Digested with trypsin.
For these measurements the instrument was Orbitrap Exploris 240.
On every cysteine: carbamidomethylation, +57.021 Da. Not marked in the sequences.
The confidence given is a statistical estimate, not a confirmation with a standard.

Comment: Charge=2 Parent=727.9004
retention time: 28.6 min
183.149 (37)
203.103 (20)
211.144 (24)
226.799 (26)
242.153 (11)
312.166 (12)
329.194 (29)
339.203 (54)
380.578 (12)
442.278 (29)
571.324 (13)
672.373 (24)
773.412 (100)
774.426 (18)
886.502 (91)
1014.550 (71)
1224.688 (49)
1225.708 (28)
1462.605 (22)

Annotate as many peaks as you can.
183.149 [internal PL-CO] | 203.103 [a2] | 211.144 [internal PL] | 312.166 [y3-NH3] | 329.194 [y3] | 339.203 [internal PLQ] | 442.278 [y4] | 571.324 [y5] | 672.373 [y6] | 773.412 [y7] | 886.502 [y8] | 1014.550 [y9] | 1224.688 [y11]

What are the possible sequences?
1. TEPLQITTELPGR (prob. 99%)

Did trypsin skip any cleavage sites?
No missed cleavages.